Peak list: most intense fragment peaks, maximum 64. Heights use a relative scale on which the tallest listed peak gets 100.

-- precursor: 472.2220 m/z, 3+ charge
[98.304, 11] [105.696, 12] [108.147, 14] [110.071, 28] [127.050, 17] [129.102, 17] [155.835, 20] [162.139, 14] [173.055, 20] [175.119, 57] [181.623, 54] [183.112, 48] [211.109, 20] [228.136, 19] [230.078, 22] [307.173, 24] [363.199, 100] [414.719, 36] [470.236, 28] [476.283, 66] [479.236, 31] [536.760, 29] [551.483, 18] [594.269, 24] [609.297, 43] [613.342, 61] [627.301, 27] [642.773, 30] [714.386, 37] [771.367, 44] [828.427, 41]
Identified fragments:
y1 175.12
y3 363.20
y4 476.28
y5 613.34
y5^2 307.17
y6 714.39
y7 828.43
y7^2 414.72
y8^2 479.24
y9^2 536.76
y10^2 594.27
b2 228.14
y8-H2O^2 470.24
y11-NH3^2 642.77
b2-NH3 211.11
internal ND 230.08
H immonium 110.07
Interpretation: LNDDENTHISTR
Conf.: 99%
Mods: none; Formula: C56H91N19O24; Mass error: -3.0 ppm; Share of listed intensity explained: 64%; Bond coverage: 9 of 11; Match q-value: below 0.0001; Observed mass: 1413.644 Da; Residues the ladder does not order: L1-N2, S10-T11

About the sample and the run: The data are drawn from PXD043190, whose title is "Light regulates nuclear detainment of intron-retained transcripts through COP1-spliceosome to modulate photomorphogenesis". Taxon: Arabidopsis thaliana. Sample conditions: genotype: DCS1 overexpression (YFP tag); treatment: immunoprecipitation bait DCS1 (YFP tag). The digesting enzyme was trypsin. Instrument and fragmentation method: Orbitrap Fusion, HCD.